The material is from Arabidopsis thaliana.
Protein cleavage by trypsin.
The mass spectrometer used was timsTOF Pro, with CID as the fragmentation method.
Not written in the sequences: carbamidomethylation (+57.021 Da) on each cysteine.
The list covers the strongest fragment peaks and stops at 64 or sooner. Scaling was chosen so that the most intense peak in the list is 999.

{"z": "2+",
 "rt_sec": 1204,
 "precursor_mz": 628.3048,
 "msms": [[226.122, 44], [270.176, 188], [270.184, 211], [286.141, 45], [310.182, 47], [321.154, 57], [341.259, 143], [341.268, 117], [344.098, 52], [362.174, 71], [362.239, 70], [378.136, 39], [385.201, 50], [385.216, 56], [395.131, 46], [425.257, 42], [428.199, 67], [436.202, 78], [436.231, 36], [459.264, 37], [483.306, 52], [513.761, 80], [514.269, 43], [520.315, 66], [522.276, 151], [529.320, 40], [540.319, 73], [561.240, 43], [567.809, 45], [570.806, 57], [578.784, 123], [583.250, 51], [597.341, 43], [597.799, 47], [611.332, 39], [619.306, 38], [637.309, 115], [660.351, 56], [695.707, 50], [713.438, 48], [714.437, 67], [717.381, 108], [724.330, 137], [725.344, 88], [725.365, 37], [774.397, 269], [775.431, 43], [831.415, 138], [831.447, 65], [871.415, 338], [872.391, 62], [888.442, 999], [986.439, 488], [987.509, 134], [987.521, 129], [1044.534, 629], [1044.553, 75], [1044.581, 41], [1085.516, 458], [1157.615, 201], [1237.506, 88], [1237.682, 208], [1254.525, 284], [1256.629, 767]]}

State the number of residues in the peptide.
11 residues.

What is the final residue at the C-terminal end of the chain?
Residue: lysine (K).

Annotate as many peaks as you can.
362.24	y3 +SKK
522.28	y4 +C
637.31	y5 +D
724.33	y6 +S
871.42	y7 +F
436.20	y7++
986.44	y8 +D
1085.52	y9 +V
270.18	b3 +VAV
385.20	b4 +D
619.31	b6 +FS
514.27	b5-H2O

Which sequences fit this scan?
VAVDFSDCSKK
Estimated probability: 99%